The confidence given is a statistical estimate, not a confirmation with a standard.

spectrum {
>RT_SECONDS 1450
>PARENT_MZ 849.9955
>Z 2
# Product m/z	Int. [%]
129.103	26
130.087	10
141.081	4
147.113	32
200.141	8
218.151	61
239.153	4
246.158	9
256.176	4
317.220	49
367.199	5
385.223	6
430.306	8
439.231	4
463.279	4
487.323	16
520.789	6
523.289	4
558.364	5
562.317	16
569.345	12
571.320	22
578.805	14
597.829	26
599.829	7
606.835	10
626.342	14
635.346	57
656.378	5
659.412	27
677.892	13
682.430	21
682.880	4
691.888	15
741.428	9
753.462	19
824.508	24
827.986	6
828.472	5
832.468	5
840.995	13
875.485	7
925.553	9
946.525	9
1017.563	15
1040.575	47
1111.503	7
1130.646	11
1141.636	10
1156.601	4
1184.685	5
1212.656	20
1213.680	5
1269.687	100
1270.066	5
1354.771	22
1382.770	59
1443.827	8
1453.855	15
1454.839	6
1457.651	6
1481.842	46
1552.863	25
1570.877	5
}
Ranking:
1. VREAIIAATDTAGIVAK (confidence 99%)
Modified residues: none
Precursor mass error: +5.2 ppm
Matched intensity: 87%
Backbone bonds with an ion: 14 of 16
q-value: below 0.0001
Protein: Oligopeptide/dipeptide ABC transporter, periplasmic oligopeptide/dipeptide-binding protein (DVU_0169, Q72FP4)
Protein positions: 293-309
Organism: Nitratidesulfovibrio vulgaris
Order taken from the database: V1-R2, A4-I5
Assigned peaks: 129.103 (y1-H2O+); 130.087 (y1-NH3+); 147.113 (y1+); 200.141 (y2-H2O+); 218.151 (y2+); 239.153 (b2-NH3+); 256.176 (b2+); 317.220 (y3+); 385.223 (b3+); 430.306 (y4+); 439.231 (b4-NH3+); 463.279 (b9++); 487.323 (y5+); 520.789 (b10++); 558.364 (y6+); 562.317 (b11-H2O++); 569.345 (b5+); 571.320 (b11++); 597.829 (b12-H2O++); 606.835 (b12++); 626.342 (b13-H2O++); 635.346 (b13++); 659.412 (y7+); 682.430 (b6+); 682.880 (b14-H2O++); 691.888 (b14++); 741.428 (b15++); 753.462 (b7+); 824.508 (b8+); 840.995 (precursor-H2O++); 875.485 (y9+); 925.553 (b9+); 946.525 (y10+); 1017.563 (y11+); 1040.575 (b10+); 1130.646 (y12+); 1141.636 (b11+); 1212.656 (b12+); 1269.687 (b13+); 1354.771 (a14+); 1382.770 (b14+); 1443.827 (y15+); 1481.842 (b15+); 1552.863 (b16+)

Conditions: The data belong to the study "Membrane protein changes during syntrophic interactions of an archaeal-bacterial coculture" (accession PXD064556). Species listed for the study: Nitratidesulfovibrio vulgaris str. Hildenborough and Methanococcus maripaludis S2. Sample details: material: whole cells; medium: CCMA medium, anaerobic, 37 °C; time: stationary phase. Proteins were subjected to digestion with trypsin. The peptide ions were fragmented by HCD; the mass spectrometer was Orbitrap Exploris 480.